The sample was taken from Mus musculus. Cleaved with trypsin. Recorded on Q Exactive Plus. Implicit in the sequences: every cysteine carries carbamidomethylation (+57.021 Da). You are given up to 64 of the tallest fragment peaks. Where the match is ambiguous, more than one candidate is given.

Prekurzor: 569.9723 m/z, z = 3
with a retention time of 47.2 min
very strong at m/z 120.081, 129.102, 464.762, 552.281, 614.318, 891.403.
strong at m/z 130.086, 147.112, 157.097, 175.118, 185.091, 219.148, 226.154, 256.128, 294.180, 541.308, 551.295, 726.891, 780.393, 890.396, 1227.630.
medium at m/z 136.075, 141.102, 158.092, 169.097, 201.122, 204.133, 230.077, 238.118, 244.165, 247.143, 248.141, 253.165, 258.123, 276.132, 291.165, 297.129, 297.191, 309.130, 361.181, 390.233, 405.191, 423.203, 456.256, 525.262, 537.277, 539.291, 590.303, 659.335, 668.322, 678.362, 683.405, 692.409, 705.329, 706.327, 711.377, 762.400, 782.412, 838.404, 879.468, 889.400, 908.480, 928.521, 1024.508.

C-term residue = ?
Lysine, i.e. K.

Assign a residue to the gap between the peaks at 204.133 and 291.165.
The peaks are 87.032 apart, matching serine (S) with residue mass 87.032.

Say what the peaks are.
m/z 147.112: y1
m/z 204.133: y2
m/z 291.165: y3
m/z 390.233: y4
m/z 659.335: y7
m/z 928.521: y9
m/z 464.762: y9^2
m/z 1227.630: y12
m/z 614.318: y12^2
m/z 678.362: y13^2
m/z 726.891: y14^2
m/z 185.091: b2
m/z 256.128: b3
m/z 780.393: b8
m/z 129.102: y1-H2O
m/z 130.086: y1-NH3
m/z 238.118: b3-H2O
m/z 157.097: a2
m/z 297.191: int. APK
m/z 525.262: int. PKPSD

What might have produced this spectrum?
SPAPKPSDLRPGDVSGK
Estimated confidence: 99%

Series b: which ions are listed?
b2, b3 and b8.

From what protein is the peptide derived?
Caldesmon 1 (Cald1, E9QA15), residues 734 to 750.

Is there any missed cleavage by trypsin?
No, none.